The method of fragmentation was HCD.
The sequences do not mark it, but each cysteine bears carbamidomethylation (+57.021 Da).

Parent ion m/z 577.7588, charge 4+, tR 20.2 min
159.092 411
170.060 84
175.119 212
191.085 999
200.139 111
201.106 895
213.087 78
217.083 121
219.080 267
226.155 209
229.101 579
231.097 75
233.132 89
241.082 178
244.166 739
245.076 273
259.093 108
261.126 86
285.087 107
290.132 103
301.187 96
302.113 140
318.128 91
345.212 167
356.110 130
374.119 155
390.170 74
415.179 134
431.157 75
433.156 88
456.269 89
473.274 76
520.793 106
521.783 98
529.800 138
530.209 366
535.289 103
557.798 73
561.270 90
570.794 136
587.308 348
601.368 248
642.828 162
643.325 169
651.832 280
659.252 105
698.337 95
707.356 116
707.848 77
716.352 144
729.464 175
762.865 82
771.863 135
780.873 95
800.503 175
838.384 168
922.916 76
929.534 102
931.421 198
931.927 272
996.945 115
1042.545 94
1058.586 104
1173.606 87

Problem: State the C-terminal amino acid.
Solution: K = lysine.

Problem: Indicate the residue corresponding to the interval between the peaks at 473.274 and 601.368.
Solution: Observed difference: 128.094. Matching residue: lysine (K). Residue mass: 128.095.

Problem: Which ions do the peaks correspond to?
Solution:
159.09: W immonium
191.09: a2
200.14: int(AK)
201.11: int(MP-28)
217.08: int(DE-28)
219.08: b2
226.16: y2-18
229.10: int(MP)
231.10: int(EE-28)
241.08: int(EE-18)
244.17: y2
245.08: int(DE)
259.09: int(EE)
290.13: int(MW-28)
301.19: y5(2+)
302.11: int(WD)
318.13: int(MW)
345.21: y3
356.11: int(DEE-18)
374.12: int(DEE)
415.18: int(PMW)
431.16: int(WDE)
433.16: int(MWD)
456.27: y8-18(2+)
473.27: y4
520.79: y9-18(2+)
529.80: y9(2+)
530.21: int(PMWD)
587.31: y10(2+)
601.37: y5
642.83: y11-18(2+)
643.33: y11-17(2+)
651.83: y11(2+)
659.25: int(PMWDE)
707.36: y12-18(2+)
707.85: y12-17(2+)
716.35: y12(2+)
729.46: y6
771.86: y13-18(2+)
780.87: y13(2+)
800.50: y7
838.38: y14(2+)
922.92: y15-17(2+)
929.53: y8
931.42: y15(2+)
931.93: y15(2+)+i
996.95: y16(2+)
1058.59: y9
1173.61: y10

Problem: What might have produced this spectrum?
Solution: SMPMWDEEEDEEAKKQTPK, probability 0.99

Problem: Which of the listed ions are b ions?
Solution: b2.